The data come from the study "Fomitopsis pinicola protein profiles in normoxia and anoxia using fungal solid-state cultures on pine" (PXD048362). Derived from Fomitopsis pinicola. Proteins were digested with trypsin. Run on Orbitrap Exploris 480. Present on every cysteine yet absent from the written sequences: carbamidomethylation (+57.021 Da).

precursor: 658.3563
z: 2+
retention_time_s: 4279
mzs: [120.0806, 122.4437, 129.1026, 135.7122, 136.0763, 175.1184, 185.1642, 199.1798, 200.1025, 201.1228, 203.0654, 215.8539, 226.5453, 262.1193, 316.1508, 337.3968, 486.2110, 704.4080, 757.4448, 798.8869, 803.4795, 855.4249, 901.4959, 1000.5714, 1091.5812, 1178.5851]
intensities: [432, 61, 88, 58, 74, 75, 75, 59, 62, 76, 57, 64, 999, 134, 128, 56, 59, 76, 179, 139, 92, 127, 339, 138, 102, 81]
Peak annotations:
  175.1184 y1 +R
  757.4448 y7
  901.4959 y9 +GS
  1000.5714 y10 +V
  203.0654 b2 +SD
  316.1508 b3 +I
Likeliest peptide: SDIVGSPVAAMLR
Match confidence: 90%
Lower-ranked matches: nothing close
Modified residues: none; Calculated monoisotopic mass: 1314.6966 Da; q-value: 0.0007; Measured neutral mass: 1314.698 Da